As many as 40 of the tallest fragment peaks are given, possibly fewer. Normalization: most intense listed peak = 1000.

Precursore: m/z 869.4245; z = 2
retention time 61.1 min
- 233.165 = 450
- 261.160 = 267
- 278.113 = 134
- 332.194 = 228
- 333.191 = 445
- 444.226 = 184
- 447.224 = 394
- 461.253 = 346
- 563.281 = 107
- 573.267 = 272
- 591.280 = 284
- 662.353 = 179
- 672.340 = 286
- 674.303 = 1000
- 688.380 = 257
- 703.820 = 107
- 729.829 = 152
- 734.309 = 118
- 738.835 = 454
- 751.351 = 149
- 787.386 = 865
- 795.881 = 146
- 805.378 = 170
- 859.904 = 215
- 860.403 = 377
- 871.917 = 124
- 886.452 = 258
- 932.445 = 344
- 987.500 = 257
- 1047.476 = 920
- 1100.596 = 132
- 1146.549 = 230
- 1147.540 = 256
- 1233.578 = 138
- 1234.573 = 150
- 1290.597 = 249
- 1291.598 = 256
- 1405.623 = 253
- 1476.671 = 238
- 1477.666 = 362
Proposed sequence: YNLSC(+57.02)ITVLPNC(+57.02)QR
Assignment confidence: fairly high
Modified residues: carbamidomethylation on C5 and carbamidomethylation on C12 | Calculated monoisotopic mass: 1736.8338 Da | Precursor mass error: +0.4 ppm | Explained intensity: 28% | Backbone bonds with an ion: 6 of 13 | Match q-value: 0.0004 | Measured neutral mass: 1736.834 Da | Order taken from the database: Y1-N2, L3-C5, P10-R14
Annotation: 674.303: y5 | 787.386: y6 | 886.452: y7 | 987.500: y8 | 1100.596: y9 | 278.113: b2 | 751.351: b6 | 734.309: b6-NH3 | 860.403: parent-H2O++

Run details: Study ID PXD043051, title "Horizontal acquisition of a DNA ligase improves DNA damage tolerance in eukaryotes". Sampled organism(s): Adineta vaga. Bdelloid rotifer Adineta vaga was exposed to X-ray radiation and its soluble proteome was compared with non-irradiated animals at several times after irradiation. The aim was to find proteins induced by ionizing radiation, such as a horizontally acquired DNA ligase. Conditions of this sample: material: whole animal soluble protein extract. Peptides were generated by digestion with trypsin. Instrument = timsTOF Pro.